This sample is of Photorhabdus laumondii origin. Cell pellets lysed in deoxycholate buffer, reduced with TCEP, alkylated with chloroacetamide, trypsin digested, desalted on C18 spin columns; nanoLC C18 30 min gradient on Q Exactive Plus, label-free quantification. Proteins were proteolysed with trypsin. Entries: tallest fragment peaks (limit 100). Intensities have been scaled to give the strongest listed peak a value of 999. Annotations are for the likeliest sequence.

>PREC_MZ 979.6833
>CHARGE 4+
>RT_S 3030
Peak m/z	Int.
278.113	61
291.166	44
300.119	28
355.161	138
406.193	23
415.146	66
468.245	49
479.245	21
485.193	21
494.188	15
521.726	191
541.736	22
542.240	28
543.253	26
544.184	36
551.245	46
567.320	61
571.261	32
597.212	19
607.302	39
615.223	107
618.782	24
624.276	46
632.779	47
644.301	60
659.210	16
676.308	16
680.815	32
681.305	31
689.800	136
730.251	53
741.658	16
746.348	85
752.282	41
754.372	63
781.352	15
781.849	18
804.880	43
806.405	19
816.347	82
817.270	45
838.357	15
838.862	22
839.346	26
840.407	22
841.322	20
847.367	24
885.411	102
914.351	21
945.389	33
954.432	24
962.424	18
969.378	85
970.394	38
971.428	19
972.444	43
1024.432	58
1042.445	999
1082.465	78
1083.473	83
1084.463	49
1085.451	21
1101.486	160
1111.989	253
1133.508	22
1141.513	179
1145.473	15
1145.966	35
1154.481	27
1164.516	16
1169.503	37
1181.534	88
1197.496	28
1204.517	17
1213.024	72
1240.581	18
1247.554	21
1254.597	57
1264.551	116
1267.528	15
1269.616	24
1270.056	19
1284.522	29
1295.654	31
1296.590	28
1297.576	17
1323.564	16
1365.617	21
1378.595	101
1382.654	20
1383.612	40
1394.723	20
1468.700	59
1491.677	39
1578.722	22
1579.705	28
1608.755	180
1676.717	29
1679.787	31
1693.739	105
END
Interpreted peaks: 278.113: YN internal, 291.166: y3, 300.119: SDP internal, 355.161: PEQ internal, 406.193: y4, 415.146: DPSD internal, 468.245: PEQI internal, 479.245: b4, 494.188: SEYN internal, 521.726: y10²⁺, 542.240: b9-H2O²⁺, 543.253: y5, 544.184: PSDDE internal, 551.245: b9²⁺, 567.320: PEQIV internal, 571.261: y11²⁺, 607.302: b5, 615.223: PSDDEA internal, 632.779: b10²⁺, 644.301: y6, 689.800: b11²⁺, 741.658: y21³⁺, 746.348: b12²⁺, 754.372: b6, 781.352: b13-NH3²⁺, 781.849: b13-NH3²⁺+i, 804.880: y15²⁺, 816.347: y8, 838.862: b14-NH3²⁺, 847.367: b14²⁺, 885.411: b7, 945.389: y9, 954.432: b8-H2O, 962.424: y18²⁺, 972.444: b8, 1024.432: y10-H2O, 1042.445: y10, 1083.473: b9-H2O, 1084.463: b9-NH3, 1085.451: b9-NH3+i, 1101.486: b9, 1111.989: y21²⁺, 1141.513: y11, 1145.473: b20-H2O²⁺, 1145.966: b20-NH3²⁺, 1154.481: b20²⁺, 1169.503: y22²⁺, 1213.024: y23²⁺, 1254.597: y12, 1264.551: b10, 1267.528: b22²⁺, 1365.617: y13-NH3, 1378.595: b11, 1382.654: y13, 1491.677: b12, 1578.722: b13, 1579.705: b13+i, 1608.755: y15, 1676.717: b14-NH3, 1679.787: y16, 1693.739: b14
ID: MPLHQFMSEYNLSDPSDDEAPEQIVPEGDTHDSGK
Certainty: very strong, 99%
PTMs: none
Theoretical neutral mass: 3914.6887 Da
Bond coverage: 24 of 34
Protein: DUF945 family protein (GPY51_03915, A0A6L9JGS7)
Taxon: Photorhabdus laumondii
Observed mass: 3914.704 Da